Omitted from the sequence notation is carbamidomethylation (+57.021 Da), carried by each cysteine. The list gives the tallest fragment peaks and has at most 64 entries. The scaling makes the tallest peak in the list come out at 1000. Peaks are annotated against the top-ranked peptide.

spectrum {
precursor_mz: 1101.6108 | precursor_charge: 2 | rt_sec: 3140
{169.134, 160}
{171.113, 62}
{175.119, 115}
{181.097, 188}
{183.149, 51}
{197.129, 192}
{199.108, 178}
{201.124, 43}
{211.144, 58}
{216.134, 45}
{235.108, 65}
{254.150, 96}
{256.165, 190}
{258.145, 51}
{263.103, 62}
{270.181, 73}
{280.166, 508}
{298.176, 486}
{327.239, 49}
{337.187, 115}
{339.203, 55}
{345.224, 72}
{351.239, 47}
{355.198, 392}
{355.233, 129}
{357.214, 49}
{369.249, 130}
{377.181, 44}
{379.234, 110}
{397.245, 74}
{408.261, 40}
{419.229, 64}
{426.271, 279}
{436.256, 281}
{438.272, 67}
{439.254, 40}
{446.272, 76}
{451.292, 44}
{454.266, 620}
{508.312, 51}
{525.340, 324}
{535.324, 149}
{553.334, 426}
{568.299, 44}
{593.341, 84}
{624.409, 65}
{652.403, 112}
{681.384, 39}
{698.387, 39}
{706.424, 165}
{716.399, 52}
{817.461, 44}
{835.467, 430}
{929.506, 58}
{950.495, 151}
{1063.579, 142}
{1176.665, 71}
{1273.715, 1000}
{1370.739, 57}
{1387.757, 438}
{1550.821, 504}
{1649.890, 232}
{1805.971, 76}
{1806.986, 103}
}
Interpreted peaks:
mz,ion
175.119,y1 +R
345.224,y3 +GI
446.272,y4 +T
593.341,y5 +F
706.424,y6 +L
835.467,y7 +E
950.495,y8 +D
1063.579,y9 +I
1176.665,y10 +I
1273.715,y11 +P
1387.757,y12 +N
1550.821,y13 +Y
1649.890,y14 +V
1805.971,y16 +GV
197.129,b2 +VP
298.176,b3 +T
397.245,b4 +V
454.266,b5 +G
553.334,b6 +V
652.403,b7 +V
929.506,b9 +YN
817.461,y7-18
1370.739,y12-17
280.166,b3-18
379.234,b4-18
436.256,b5-18
535.324,b6-18
169.134,a2
270.181,a3
369.249,a4
426.271,a5
525.340,a6
624.409,a7
171.113,int(GI)
181.097,int(PT-18)
183.149,int(PI-28)
199.108,int(PT)
201.124,int(TV)
211.144,int(PI)
256.165,int(VGV)
258.145,int(TVG)
355.198,int(PTVG)
355.233,int(VGVV)
357.214,int(TVGV)
377.181,int(VYN)
419.229,int(GVVY)
438.272,int(NPII)
439.254,int(PIID)
568.299,int(PIIDE)
681.384,int(PIIDEL)
1806.986,y16+i
Putative peptide: VPTVGVVYNPIIDELFTGIR
Probability correct: 99%
Calculated monoisotopic mass: 2201.2096 Da | Mass error: -1.2 ppm | Bond coverage: 17 of 19 | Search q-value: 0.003 | Neutral mass: 2201.207 Da | Residues whose order the peaks leave open: V1-P2, G18-I19

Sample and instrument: Source organism: Momordica cochinchinensis. Sample details: material: seed; extract: purified legumain fraction, SDS-PAGE gel band. The proteins were cleaved with trypsin. The spectra come from LTQ Orbitrap Elite, and fragmentation was by HCD.